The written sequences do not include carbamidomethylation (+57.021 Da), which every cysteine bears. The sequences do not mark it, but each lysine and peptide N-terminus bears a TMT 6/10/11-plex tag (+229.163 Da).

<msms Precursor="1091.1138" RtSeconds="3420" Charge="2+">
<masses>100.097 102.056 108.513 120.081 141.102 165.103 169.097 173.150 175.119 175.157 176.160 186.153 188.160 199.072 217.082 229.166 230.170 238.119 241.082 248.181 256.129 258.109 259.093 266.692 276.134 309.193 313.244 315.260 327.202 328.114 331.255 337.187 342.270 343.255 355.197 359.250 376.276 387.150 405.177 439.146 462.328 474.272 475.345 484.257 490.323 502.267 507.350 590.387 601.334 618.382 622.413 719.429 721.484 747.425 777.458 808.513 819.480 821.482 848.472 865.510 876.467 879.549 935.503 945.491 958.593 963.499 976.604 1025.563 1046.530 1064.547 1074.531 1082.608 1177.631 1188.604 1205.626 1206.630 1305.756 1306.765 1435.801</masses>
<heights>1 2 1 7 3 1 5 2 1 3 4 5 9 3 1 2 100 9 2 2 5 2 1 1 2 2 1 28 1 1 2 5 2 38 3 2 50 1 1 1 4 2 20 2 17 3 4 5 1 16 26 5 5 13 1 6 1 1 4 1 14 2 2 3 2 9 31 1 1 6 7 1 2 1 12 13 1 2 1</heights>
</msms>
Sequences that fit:
1. IFQEESEIPASVFVK: 0.99
Modified residues: only the fixed ones; Elemental formula: C96[13C]8H163N19[15N]2O29; Monoisotopic mass: 2180.2135 Da; Backbone bonds with an ion: 13 of 14; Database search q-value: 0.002; From protein: Caveolae-associated protein 2 (Cavin2, Q63918); Protein positions: 159-173; Measured neutral mass: 2180.213 Da; Order taken from the database: E7-I8
Assignments:
102.056 → immonium E
120.081 → immonium F
141.102 → int PA-CO
169.097 → int PA
199.072 → int ES-H2O
217.082 → int ES
230.170 → whole tag
238.119 → int PAS-H2O
241.082 → int EE-H2O
256.129 → int PAS
258.109 → int QE
259.093 → int EE
276.134 → int FQ
315.260 → a1
343.255 → b1
355.197 → int PASV
359.250 → y1-NH3
376.276 → y1
387.150 → int QEE
405.177 → int FQE
462.328 → a2
475.345 → y2
490.323 → b2
502.267 → int PASVF
590.387 → a3
601.334 → int PASVFV
618.382 → b3
622.413 → y3
719.429 → a4
721.484 → y4
747.425 → b4
808.513 → y5
848.472 → a5
876.467 → b5
879.549 → y6
935.503 → a6
945.491 → b6-H2O
958.593 → y7-H2O
963.499 → b6
976.604 → y7
1074.531 → b7-H2O
1082.608 → p-NH3++
1177.631 → a8
1188.604 → b8-NH3
1205.626 → b8
1206.630 → b8 13C
1305.756 → y10
1306.765 → y10 13C

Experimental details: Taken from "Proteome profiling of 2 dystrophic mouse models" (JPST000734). Organism(s): Mus musculus. Muscle cryosections lysed in SDS, filter-aided digestion with trypsin, TMT10plex labelling, IPG-IEF pH 3.7-4.9 peptide fractionation; nanoLC C18 with DMSO/formic acid gradient, Q Exactive data-dependent top-5 HCD. The sample: strain: C57BL/6 background; material: tibialis anterior muscle; health: mixed: healthy and Duchenne muscular dystrophy models; multiplexed genotypes: wild type, mdx, mdx52 (3 mice each); fraction: IEF fraction 37. Digested with trypsin. The mass spectrometer used was Q Exactive, with HCD as the fragmentation method.